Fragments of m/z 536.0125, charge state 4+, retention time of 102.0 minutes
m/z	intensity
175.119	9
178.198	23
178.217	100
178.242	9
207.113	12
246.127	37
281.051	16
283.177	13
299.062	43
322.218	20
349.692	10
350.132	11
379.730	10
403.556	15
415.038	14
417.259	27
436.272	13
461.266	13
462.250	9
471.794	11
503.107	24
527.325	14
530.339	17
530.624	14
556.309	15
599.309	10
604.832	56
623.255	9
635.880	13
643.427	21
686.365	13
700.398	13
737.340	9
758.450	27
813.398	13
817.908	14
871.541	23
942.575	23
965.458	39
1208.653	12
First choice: C[Carbamidomethyl]LAYDFYPGKIDVHWTR
Probability correct: 99%
Modifications: carbamidomethylation on C1
Formula: C100H141N25O26S
Calculated mass: 2140.0200 Da
Mass error: +0.4 ppm
Cleavages seen: 9 of 16
Measured neutral mass: 2140.021 Da
Order not fixed by the main ion series: C1-D5, G9-I11, W15-T16
Peak labels: 604.832 is y10(2+) | 246.127 is a2 | 556.309 is y9(2+) | 403.556 is y10(3+) | 813.398 is y6 | 686.365 is y11(2+) | 283.177 is PGK internal | 1208.653 is y10 | 349.692 is y5(2+) | 599.309 is y4 | 462.250 is y3 | 175.119 is y1 | 623.255 is b5

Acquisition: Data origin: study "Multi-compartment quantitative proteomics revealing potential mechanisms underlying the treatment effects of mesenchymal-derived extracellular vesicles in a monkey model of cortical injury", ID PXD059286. The sample material stems from Macaca mulatta. High Select depletion of abundant plasma proteins, detergent-cocktail extraction, precipitation and on-pellet trypsin digestion (SEPOD); nano-LC on 65 cm CSH C18 column, 180 min gradient, Orbitrap Fusion Lumos DDA, 240k MS1, HCD MS2 in Orbitrap. Sample details: material: depleted plasma; health: cortical injury of primary motor cortex; time: 14 days after injury (before second infusion). Protease used: trypsin. The spectra come from Orbitrap Fusion Lumos, and fragmentation was by HCD.